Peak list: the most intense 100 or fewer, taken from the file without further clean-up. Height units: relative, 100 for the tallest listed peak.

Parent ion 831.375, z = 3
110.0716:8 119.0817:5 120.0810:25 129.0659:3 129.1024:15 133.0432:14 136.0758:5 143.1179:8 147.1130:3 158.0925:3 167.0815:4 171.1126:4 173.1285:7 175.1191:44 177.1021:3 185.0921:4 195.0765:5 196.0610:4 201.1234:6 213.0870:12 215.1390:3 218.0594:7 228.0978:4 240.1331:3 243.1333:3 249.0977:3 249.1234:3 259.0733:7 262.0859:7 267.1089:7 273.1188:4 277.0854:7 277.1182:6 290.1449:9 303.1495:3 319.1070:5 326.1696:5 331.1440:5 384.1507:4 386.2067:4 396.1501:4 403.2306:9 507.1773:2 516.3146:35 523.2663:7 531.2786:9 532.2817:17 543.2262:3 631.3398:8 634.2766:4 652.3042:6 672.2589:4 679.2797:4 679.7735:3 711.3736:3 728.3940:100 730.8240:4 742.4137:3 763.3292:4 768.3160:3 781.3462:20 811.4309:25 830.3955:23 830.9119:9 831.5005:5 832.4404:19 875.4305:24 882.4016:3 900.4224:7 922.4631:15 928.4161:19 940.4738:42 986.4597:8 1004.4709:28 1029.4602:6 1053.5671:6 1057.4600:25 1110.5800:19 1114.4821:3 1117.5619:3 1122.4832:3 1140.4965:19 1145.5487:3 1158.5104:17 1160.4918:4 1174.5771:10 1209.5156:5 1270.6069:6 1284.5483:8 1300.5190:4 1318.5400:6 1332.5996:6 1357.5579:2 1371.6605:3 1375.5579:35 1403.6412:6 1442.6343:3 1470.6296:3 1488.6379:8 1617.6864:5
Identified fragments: 175.1191 (y1 +R), 290.1449 (y2 +D), 403.2306 (y3 +L), 516.3146 (y4 +L), 631.3398 (y5 +D), 728.3940 (y6 +P), 875.4305 (y7 +M[Oxidation]), 1004.4709 (y8 +E), 1117.5619 (y9 +I), 1174.5771 (y10 +G), 386.2067 (b3 +KQE), 523.2663 (b4 +H), 652.3042 (b5 +E), 781.3462 (b6 +E), 928.4161 (b7 +F), 1057.4600 (b8 +E), 1158.5104 (b9 +T), 1318.5400 (b10 +C[Carbamidomethyl]), 1375.5579 (b11 +G), 1488.6379 (b12 +I), 1617.6864 (b13 +E), 158.0925 (y1-NH3), 273.1188 (y2-NH3), 711.3736 (y6-NH3), 811.4309 (y7-CH4SO), 940.4738 (y8-CH4SO), 986.4597 (y8-H2O), 1110.5800 (y10-CH4SO), 1270.6069 (y11-CH4SO), 1371.6605 (y12-CH4SO), 240.1331 (b2-NH3), 120.0810 (b2-H2O 2+), 185.0921 (b3-NH3 2+), 763.3292 (b6-H2O), 1140.4965 (b9-H2O), 1300.5190 (b10-H2O), 1357.5579 (b11-H2O), 679.2797 (b11-H2O 2+), 1470.6296 (b12-H2O), 900.4224 (a7), 1029.4602 (a8), 143.1179 (int GI-CO), 171.1126 (int GI), 213.0870 (int PD), 215.1390 (int IE-CO), 218.0594 (int C[Carbamidomethyl]G), 243.1333 (int IE), 249.0977 (int EH-H2O), 249.1234 (int EF-CO), 259.0733 (int EM[Oxidation]-H2O), 262.0859 (int TC[Carbamidomethyl]), 267.1089 (int EH), 277.0854 (int EM[Oxidation]), 277.1182 (int EF), 319.1070 (int TC[Carbamidomethyl]G), 326.1696 (int PDL), 331.1440 (int C[Carbamidomethyl]GI), 396.1501 (int EHE), 110.0716 (immonium H), 133.0432 (immonium C(cam))
Sequence: KQEHEEFETC[Carbamidomethyl]GIEM[Oxidation]PDLLDR
P(correct): 0.99
Calculated monoisotopic mass: 2491.0995 Da
Explained intensity: 75%
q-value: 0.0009
Precursor neutral mass: 2491.103 Da
Order not shown by the fragments: K1-E3

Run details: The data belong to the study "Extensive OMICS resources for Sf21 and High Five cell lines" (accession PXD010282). Species in the dataset: Spodoptera frugiperda and Trichoplusia ni. Experimental condition: strain: Sf21; material: cells; extract: tryptic peptides, high pH reversed-phase prefractionated; method: MaxQuant Andromeda peak list, HCD FTMS. Proteins were proteolysed with trypsin. Fragment m/z values are singly charged equivalents where a charge could be assigned, and as recorded otherwise.